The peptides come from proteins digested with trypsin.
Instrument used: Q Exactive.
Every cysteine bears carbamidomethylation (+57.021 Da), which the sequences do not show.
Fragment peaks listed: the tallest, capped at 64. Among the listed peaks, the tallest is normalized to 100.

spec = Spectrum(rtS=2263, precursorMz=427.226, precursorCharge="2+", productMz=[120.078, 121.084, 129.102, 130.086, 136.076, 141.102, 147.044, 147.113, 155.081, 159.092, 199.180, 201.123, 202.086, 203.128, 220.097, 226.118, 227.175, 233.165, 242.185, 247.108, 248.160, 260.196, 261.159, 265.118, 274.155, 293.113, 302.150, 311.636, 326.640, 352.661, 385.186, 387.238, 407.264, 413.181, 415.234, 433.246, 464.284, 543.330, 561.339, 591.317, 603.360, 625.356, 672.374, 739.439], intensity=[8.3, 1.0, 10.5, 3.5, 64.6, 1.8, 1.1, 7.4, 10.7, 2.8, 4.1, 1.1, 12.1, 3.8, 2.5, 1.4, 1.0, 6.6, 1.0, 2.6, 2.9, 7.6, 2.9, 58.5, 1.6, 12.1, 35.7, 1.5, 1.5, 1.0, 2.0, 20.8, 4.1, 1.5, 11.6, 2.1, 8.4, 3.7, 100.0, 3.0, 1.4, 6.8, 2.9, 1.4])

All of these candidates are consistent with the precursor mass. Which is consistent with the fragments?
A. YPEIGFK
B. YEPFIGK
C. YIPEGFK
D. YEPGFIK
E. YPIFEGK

YEPGFIK, option D.

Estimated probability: 0.98
Interpreted peaks: y1-H2O (129.102), y1-NH3 (130.086), imm(Y) (136.076), y1 (147.113), PG internal (155.081), FI-CO internal (233.165), y2-H2O (242.185), y2 (260.196), FI internal (261.159), a2 (265.118), b2 (293.113), PGF internal (302.150), y3 (407.264), PGFI internal (415.234), y4 (464.284), y5 (561.339), y6-H2O (672.374)